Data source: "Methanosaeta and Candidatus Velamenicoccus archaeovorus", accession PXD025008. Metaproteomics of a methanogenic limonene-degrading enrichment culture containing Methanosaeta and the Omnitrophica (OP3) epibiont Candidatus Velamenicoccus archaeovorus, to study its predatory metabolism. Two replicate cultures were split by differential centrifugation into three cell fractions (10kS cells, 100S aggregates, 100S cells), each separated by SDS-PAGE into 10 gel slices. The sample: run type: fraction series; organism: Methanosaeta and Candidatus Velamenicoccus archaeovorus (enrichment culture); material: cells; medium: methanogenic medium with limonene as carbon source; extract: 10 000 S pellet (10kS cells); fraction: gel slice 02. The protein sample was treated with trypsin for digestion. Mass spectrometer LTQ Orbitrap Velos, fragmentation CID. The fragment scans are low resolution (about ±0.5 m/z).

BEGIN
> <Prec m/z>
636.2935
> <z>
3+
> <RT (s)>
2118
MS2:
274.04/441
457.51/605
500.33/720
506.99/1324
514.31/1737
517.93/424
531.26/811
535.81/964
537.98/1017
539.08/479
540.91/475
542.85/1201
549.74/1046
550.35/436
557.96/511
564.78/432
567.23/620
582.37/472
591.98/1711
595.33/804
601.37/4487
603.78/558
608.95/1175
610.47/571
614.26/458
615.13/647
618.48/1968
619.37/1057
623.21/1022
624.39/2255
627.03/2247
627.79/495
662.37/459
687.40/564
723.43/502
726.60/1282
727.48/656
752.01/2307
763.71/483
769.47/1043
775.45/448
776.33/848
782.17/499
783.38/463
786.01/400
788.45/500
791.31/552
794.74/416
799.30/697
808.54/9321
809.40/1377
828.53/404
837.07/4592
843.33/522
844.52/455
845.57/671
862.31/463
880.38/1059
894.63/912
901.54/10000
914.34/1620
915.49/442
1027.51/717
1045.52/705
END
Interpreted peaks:
662.37,y6
880.38,y8 +AM(ox)
799.30,b7
914.34,b8 +D
1027.51,b9 +L
514.31,b9^2+
549.74,b10^2+ +A
623.21,b11^2+ +M(ox)
687.40,b12^2+ +K
752.01,b13^2+ +E
808.54,b14^2+ +L
837.07,b15^2+ +G
901.54,b16^2+ +E
601.37,b16^3+
274.04,y3-H2O
791.31,y7-H2O
915.49,b8 iso1
Proposed peptide: APSREEEDLAM(ox)KELGES, 99%
Elemental formula: C77H127N21O33S | Calculated mass: 1905.8626 Da | Share of listed intensity explained: 52% | Bonds covered: 10 of 16 | Observed mass: 1905.859 Da | Order taken from the database: A1-E7